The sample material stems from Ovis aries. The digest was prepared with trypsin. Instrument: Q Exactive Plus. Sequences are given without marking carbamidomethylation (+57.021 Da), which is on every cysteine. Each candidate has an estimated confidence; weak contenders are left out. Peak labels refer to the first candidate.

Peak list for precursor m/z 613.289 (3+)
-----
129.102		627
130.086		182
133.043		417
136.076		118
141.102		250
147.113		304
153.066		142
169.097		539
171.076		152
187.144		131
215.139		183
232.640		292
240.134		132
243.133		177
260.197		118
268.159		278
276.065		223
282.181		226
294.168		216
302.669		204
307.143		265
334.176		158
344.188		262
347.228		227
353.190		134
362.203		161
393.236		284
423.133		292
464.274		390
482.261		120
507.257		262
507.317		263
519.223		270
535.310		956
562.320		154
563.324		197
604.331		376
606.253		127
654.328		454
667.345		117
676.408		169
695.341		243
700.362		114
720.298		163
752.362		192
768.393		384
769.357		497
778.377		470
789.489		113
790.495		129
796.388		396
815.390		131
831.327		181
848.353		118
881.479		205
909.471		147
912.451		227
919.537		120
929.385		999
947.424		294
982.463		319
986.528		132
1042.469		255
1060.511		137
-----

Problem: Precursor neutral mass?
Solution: 1836.845 Da, the result of (m/z minus 1.00728) times 3.

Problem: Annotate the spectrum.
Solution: y1 +K at 147.113 | y2 +L at 260.197 | y3 +S at 347.228 | y4 +C at 507.257 | y5 +F at 654.328 | y6 +D at 769.357 | y7 +C at 929.385 | y8 +L at 1042.469 | b2 +RH at 294.168 | b3 +V at 393.236 | b4 +A at 464.274 | b4++ at 232.640 | b5 +A at 535.310 | b5++ at 268.159 | b6 +C at 695.341 | b7 +T at 796.388 | b8 +L at 909.471 | y1-H2O at 129.102 | y1-NH3 at 130.086 | b7-H2O at 778.377 | a5 at 507.317 | a6 at 667.345 | a7 at 768.393 | a8 at 881.479 | internal-TL-CO at 187.144 | internal-TL at 215.139 | internal-CD at 276.065 | internal-CDF at 423.133 | imm. C(cam) at 133.043

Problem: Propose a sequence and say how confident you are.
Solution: RHVAACTLCDFCSLK - high

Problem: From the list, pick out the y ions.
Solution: y1, y2, y3, y4, y5, y6, y7 and y8.